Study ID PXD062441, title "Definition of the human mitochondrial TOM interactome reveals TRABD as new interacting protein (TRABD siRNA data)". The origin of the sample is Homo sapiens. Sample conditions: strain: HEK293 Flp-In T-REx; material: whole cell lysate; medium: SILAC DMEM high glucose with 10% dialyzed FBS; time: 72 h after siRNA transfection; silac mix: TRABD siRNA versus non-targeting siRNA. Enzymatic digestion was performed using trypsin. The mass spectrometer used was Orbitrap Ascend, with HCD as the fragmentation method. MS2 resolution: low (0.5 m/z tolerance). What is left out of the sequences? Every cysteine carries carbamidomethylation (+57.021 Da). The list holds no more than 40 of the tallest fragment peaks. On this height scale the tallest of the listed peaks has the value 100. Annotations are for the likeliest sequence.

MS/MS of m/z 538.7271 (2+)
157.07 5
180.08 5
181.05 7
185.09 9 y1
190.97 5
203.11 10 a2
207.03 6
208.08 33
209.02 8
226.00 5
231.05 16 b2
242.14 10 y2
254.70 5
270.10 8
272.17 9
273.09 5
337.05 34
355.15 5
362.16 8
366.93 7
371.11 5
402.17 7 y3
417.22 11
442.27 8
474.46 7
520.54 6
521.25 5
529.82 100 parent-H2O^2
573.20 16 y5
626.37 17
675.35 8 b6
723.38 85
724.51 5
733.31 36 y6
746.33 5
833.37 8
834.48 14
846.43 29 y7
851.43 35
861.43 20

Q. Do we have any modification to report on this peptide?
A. Affirmative: a heavy SILAC label on R9.

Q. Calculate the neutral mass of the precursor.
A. Subtract 1.00728 from the m/z and multiply the result by 2: 1075.440 Da.

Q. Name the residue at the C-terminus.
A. Residue: arginine (R).

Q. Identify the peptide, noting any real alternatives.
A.
1. TELCGNCGR[Label:13C(6)15N(4)] - 99%

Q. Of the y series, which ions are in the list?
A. y1, y2, y3, y5, y6 and y7.

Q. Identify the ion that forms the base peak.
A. m/z 529.82 is parent-H2O^2: the whole peptide after loss of water.